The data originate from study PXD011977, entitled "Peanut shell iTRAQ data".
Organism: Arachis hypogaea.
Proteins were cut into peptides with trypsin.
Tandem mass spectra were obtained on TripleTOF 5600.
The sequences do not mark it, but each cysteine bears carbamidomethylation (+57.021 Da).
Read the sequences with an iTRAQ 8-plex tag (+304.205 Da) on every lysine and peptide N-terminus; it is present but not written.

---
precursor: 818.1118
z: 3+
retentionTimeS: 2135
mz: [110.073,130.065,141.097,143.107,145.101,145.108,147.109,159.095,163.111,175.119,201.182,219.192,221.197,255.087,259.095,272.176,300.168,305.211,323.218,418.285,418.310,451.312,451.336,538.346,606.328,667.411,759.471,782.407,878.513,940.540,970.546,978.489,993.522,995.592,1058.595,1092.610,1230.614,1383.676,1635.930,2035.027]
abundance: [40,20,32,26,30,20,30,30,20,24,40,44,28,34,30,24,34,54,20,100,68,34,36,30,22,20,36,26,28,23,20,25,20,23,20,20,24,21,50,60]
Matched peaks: y1 (451.312), y2 (538.346), y4 (782.407), y8 (1230.614), y15 (2035.027), b1 (418.285), b4 (759.471), b6 (995.592), b5-H2O (878.513), b7-NH3 (1092.610), imm. H (110.073), tag ion (305.211)
Possible identities:
* IPPFHVNIGDIYDESK (0.90)
Molecular formula: C99[13C]14H174N26[15N]2O32
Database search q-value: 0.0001
Measured neutral mass: 2451.314 Da
Residues whose order the peaks leave open: P2-F4, H5-V6, N7-I8, G9-Y12, D13-E14